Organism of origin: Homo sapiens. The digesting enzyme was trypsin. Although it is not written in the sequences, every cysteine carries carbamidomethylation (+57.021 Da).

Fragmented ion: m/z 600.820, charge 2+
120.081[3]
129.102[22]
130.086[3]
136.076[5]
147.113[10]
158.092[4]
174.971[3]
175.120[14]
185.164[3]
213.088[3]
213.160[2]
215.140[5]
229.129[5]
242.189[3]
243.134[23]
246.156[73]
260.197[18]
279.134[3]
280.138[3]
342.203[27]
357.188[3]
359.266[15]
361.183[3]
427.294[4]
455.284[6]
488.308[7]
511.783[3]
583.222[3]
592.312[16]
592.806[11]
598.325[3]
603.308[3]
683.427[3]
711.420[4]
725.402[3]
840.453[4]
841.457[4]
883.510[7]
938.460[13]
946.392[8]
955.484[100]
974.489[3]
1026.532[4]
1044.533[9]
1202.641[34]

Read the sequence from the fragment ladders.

Precursor m/z = 600.820, charge = 2+, neutral mass = 1199.625 Da.

For the y series, read from the C-terminus and start from water plus a proton (19.018):
y1 175.120: +156.102 = R
y2 246.156: +71.036 = A
y3 361.183: +115.027 = D
y5 603.308: +242.125 = possibly E + L/I, or K + N
y ion 1044.533: +441.225 = an unresolved gap
Subtract the last y ion from the whole peptide (MH+): 156.10 = R

Here is the b series, read from the N-terminus and starting from a proton (1.007):
b ion 357.188: +356.181 = an unresolved gap
b ion 598.325: +241.137 = possibly L/I + Q
b ion 711.420: +113.095 = L/I
b ion 840.453: +129.033 = possibly E
b ion 955.484: +115.031 = D
b ion 1026.532: +71.048 = A
Subtract the last b ion from the whole peptide (MH+, less water): 156.09 = R

Between the cleavages of b 357.188 and y 1044.533, by the precursor mass: 200.08 = possibly A + E

Together the steps give R[200.08][241.137]L[129.033]DAR, with each open stretch written as its mass. Leu and Ile weigh the same, so both are written L.

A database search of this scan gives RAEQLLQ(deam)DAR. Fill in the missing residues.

200.08 Da is AE, whose residues add up to 200.080.
241.137 Da is QL, whose residues add up to 241.143.
129.033 Da is Q(deam), whose residues add up to 129.043.
The peptide's calculated mass is 1199.626 Da.

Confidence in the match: high
Ions assigned: y_1-17 158.092 | y_1 175.120 | int(LQ(deam)-28) 215.140 | y_2-17 229.129 | int(LQ(deam)) 243.134 | y_2 246.156 | b_3 357.188 | y_3 361.183 | p-17^2 592.312 | b_5 598.325 | y_5 603.308 | b_6 711.420 | b_7 840.453 | b_7 M+1 841.457 | b_8-17 938.460 | b_8 955.484 | b_9 1026.532 | y_9 1044.533